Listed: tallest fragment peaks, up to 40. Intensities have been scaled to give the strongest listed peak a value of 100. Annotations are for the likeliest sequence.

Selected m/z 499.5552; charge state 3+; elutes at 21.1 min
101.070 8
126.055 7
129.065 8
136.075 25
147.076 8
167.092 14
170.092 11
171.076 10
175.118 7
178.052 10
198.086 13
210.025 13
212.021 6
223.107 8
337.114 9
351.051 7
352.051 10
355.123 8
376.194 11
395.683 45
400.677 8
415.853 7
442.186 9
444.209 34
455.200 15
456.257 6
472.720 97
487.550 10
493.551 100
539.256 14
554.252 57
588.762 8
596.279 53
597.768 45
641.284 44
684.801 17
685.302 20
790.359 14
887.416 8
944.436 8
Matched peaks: 175.118: y1, 376.194: y4, 539.256: y5, 596.279: y6, 790.359: y7, 395.683: y7++, 887.416: y8, 444.209: y8++, 944.436: y9, 472.720: y9++, 554.252: y10++, 597.768: y11++, 641.284: y12++, 684.801: y13++, 588.762: y11-H2O++, 198.086: b2-H2O, 442.186: b8-H2O++, 101.070: a1, 493.551: parent-H2O+++, 136.075: imm. Y, 685.302: y13++ M+1
Top hit: QSSSYGPH(+57.02)GYGSGR 90%
Modifications: carbamidomethylation on H8; Mass error: -0.2 ppm; Explained intensity: 78%; Bonds covered: 11 of 13; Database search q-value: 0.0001; From protein: Hornerin (HRNR, Q86YZ3); Protein positions: 554-567; Protein's organism: Homo sapiens; Observed mass: 1495.644 Da; Stretches of unproven order: G11-G13

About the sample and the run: The material is from Mus musculus. Sample details: material: keratinocytes; genotype: Cre-inducible TurboID-MAP3K1 transgenic. Cleavage enzyme: trypsin. Fragmentation was carried out by HCD, with Orbitrap Eclipse as the instrument.